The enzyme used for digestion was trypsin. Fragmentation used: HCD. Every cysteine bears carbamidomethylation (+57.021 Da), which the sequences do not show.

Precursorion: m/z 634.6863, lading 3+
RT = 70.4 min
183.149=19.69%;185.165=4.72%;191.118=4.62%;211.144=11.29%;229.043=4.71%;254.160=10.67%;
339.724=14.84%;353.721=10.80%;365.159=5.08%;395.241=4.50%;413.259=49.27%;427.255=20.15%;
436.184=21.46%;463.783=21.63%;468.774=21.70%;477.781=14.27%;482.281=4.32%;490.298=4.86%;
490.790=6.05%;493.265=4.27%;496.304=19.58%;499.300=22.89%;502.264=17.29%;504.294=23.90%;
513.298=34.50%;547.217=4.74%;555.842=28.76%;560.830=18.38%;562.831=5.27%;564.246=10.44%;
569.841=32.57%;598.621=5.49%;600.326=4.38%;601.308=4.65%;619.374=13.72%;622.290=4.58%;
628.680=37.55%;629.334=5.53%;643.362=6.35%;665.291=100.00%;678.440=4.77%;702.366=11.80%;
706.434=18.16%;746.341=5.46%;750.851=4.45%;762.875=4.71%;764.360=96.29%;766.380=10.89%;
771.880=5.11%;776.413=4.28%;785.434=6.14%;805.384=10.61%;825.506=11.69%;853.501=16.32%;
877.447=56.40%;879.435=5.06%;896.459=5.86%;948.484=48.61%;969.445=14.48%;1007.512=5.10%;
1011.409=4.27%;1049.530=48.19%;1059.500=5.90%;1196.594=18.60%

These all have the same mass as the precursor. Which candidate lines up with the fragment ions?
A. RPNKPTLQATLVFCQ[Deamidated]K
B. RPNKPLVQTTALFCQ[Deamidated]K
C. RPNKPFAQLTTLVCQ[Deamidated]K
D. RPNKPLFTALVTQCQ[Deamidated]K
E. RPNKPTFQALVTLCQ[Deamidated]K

The answer is D, RPNKPLFTALVTQCQ[Deamidated]K.

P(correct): 98%
Ion assignments: 665.291 -> y5, 764.360 -> y6, 877.447 -> y7, 948.484 -> y8, 1049.530 -> y9, 628.680 -> p-18^3, 513.298 -> b9^2, 569.841 -> b10^2, 504.294 -> b9-18^2, 468.774 -> b8-18^2, 436.184 -> y3, 427.255 -> b7^2, 183.149 -> internal PL-28, 496.304 -> b4, 1196.594 -> y10, 560.830 -> b10-18^2, 706.434 -> b6, 853.501 -> b7, 477.781 -> b8^2, 619.374 -> b11^2, 825.506 -> a7, 211.144 -> internal PL, 353.721 -> b6^2, 254.160 -> b2, 564.246 -> y4, 746.341 -> y6-18, 678.440 -> a6, 547.217 -> y4-17